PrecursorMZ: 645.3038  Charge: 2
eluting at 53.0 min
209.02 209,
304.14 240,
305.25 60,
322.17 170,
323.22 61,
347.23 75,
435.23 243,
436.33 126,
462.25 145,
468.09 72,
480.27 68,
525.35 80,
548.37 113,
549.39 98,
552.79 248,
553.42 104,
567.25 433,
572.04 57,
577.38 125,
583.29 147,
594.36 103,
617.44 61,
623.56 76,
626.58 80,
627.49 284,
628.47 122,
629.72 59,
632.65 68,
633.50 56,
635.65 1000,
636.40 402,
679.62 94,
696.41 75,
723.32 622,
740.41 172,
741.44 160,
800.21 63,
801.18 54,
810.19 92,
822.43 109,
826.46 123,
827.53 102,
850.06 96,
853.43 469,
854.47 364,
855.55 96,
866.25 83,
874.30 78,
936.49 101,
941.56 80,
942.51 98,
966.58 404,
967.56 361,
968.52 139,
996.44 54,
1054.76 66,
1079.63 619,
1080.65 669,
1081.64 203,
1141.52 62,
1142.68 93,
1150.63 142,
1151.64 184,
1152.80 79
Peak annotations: 480.27 is y4, 594.36 is y5 +N, 723.32 is y6 +E, 822.43 is y7 +V, 936.49 is y8 +N, 525.35 is y9 2+ +I, 468.09 is b4, 567.25 is b5 +V, 696.41 is b6 +E, 810.19 is b7 +N, 996.44 is b9 +GE, 462.25 is y4-H2O
Rank 1: [-17.0265]-QEINVENGEFK (confident)
Modifications: cyclisation to pyroglutamate on the N-terminus
Calculated monoisotopic mass: 1288.5935 Da
Error: -0.4 ppm
Backbone bonds with an ion: 7 of 10
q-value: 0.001
Protein: PmbA protein (SAMN02745229_01035, A0A1M5WJE8)
Residues: 33-43
Protein's organism: Butyrivibrio fibrisolvens
Measured neutral mass: 1288.593 Da
Order taken from the database: Q1-E2, G8-E9, F10-K11

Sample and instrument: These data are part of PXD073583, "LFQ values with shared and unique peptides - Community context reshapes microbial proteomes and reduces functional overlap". Sample conditions: medium: YCFA medium. Cleavage enzyme: trypsin. Fragmentation by CID. Fragment masses are of low resolution, good to about 0.5 m/z.